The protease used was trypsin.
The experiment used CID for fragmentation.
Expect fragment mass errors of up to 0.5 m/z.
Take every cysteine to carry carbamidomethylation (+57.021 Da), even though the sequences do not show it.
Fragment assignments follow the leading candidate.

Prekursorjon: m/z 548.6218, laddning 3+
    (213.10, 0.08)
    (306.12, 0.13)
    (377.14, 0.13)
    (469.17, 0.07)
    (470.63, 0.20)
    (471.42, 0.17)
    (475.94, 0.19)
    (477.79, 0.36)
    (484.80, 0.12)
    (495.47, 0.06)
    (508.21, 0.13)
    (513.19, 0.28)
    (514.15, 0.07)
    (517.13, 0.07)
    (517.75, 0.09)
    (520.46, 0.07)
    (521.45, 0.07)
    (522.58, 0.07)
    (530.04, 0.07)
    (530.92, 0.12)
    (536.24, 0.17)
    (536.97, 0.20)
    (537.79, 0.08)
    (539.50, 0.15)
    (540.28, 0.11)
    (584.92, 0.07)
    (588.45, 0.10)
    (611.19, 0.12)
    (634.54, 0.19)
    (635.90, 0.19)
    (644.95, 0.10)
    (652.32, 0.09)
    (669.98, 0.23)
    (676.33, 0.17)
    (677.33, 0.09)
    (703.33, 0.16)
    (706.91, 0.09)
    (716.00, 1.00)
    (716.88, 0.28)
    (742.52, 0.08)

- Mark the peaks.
  306.12 = y2 +MR, 377.14 = y3 +A, 676.33 = y6 +AEV, 517.75 = y10 2+, 588.45 = y12 2+ +AA, 644.95 = y13 2+ +L, 469.17 = b5, 484.80 = b11 2+, 520.46 = b12 2+ +A, 584.92 = b13 2+ +E, 634.54 = b14 2+ +V, 669.98 = b15 2+ +A, 635.90 = y13-H2O 2+, 742.52 = y15-H2O 2+, 475.94 = b11-H2O 2+, 677.33 = y6 isotope

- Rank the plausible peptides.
  AANVLAAANTAAEVAMR
Reliability: very high

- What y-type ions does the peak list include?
  y2, y3, y6, y10, y12 and y13.